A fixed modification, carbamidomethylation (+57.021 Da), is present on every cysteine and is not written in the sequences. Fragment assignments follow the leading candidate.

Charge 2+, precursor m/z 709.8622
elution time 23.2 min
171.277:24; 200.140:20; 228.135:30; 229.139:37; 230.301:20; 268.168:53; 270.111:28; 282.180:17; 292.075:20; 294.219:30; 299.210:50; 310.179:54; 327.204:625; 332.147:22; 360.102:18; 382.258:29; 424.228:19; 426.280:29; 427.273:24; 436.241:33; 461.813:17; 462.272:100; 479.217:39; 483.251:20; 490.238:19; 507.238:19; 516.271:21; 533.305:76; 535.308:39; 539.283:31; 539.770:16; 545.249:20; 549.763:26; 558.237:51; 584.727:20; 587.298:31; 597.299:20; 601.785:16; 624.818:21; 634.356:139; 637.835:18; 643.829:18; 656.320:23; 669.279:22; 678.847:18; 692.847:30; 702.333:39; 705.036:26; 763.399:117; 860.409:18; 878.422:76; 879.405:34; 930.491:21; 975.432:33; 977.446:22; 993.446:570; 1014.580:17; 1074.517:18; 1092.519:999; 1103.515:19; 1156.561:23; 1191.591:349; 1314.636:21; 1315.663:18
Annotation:
  1092.519 y10
  327.204 b3
  993.446 y9
  1191.591 y11
  634.356 y6
  763.399 y7
  462.272 y4
  878.422 y8
  533.305 y5
  310.179 b3-NH3
  299.210 a3
  975.432 y9-H2O
  587.298 y11-H2O 2+
  228.135 b2
  656.320 b6
  516.271 y5-NH3
  200.140 a2
  1074.517 y10-H2O
  643.829 y12-H2O 2+
  860.409 y8-H2O
Top hit: NLVVDDETASSLR
ID confidence: 0.99
Competing matches: none
Modified residues: none; Formula: C58H99N17O24; Calculated mass: 1417.7049 Da; Mass error: +3.5 ppm; Intensity explained: 75%; Backbone bonds with an ion: 8 of 12; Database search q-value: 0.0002; Residues the ladder does not order: N1-L2, S10-R13

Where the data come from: Taxonomy: Ovis aries. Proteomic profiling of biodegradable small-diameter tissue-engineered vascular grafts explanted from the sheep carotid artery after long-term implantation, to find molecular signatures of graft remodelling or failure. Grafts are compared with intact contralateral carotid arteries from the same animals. Tissue homogenised in T-PER with protease inhibitors, acetone precipitation, urea, DTT/iodoacetamide, trypsin digestion, stage-tip desalting; label-free shotgun UHPLC-MS/MS on timsTOF Pro. The sample was digested using trypsin. The instrument in this experiment was timsTOF Pro.